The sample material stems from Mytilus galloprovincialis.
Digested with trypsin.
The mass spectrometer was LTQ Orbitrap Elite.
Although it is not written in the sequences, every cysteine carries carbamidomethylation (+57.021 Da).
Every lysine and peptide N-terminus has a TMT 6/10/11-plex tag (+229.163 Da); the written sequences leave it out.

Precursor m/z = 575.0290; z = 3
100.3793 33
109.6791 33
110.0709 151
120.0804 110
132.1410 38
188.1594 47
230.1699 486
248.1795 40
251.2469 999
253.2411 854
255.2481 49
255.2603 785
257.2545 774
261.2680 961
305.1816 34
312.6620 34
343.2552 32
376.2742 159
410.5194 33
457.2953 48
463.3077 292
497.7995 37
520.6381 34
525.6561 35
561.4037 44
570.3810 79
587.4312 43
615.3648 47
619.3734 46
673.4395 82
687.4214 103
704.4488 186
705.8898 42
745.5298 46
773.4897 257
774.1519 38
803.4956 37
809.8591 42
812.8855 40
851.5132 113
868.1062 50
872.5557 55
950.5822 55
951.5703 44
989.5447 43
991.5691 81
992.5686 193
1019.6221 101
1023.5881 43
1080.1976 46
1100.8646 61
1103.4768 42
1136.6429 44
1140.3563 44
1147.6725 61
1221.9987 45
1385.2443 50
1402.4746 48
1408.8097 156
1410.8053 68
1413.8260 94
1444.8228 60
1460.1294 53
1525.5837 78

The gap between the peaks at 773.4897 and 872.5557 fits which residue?
Observed 99.0660, residue mass 99.0684, matched to valine (V).

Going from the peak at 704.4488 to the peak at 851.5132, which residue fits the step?
Gap of 147.0644 observed, consistent with residue mass 147.0684 for phenylalanine (F).

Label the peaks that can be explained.
whole tag = 230.1699, y2 = 463.3077, b3 = 773.4897, y4 = 704.4488, y1 = 376.2742, y5 = 851.5132, imm. F = 120.0804, y4-NH3 = 687.4214, b5 = 1019.6221, b6 = 1147.6725, b4 = 872.5557, y6 = 950.5822, y8 = 1136.6429, b1 = 587.4312

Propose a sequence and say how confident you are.
KADVFQLSK
Probability: 99%

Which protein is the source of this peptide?
Transglutaminase-like domain-containing protein (MGAL_10B060669, A0A8B6EUR9), residues 63 to 71.